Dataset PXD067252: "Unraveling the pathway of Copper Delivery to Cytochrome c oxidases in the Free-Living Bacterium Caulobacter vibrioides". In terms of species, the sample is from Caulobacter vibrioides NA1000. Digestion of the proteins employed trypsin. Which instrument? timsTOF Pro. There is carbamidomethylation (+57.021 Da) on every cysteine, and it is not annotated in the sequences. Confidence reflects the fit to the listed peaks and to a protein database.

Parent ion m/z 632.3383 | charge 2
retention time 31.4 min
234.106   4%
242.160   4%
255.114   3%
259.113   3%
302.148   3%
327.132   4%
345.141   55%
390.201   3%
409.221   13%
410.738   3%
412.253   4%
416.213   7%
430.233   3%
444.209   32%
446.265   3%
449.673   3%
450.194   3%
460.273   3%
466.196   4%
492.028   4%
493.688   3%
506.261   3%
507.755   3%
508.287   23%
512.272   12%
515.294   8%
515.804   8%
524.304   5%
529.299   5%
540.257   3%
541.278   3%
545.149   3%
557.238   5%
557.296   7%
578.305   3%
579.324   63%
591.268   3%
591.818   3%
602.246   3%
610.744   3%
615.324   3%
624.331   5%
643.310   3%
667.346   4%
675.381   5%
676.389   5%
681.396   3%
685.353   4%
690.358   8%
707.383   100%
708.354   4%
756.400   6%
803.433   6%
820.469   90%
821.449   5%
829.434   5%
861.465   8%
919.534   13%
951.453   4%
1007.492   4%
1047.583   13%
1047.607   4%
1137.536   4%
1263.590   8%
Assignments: y3+ +AYR = 409.221; y4+ +V = 508.287; y5+ +A = 579.324; y6+ +Q = 707.383; y7+ +L = 820.469; y7++ = 410.738; y8+ +V = 919.534; y8++ = 460.273; y9+ +Q = 1047.583; y9++ = 524.304; b3+ +SEQ = 345.141; b4+ +V = 444.209; b5+ +L = 557.296; b6+ +Q = 685.353; b7+ +A = 756.400; y6-NH3+ = 690.358; y7-NH3+ = 803.433; b3-H2O+ = 327.132; b6-H2O+ = 667.346; a4+ = 416.213; a5+ = 529.299; VLQA internal = 412.253
Putative IDs:
#1 SEQVLQAVAYR | high
Mods: none; Chemical formula: C55H90N16O18; Calculated mass: 1262.6619 Da; Precursor mass error: +0.1 ppm; Backbone bonds with an ion: 7 of 10; Taxon: Caulobacter vibrioides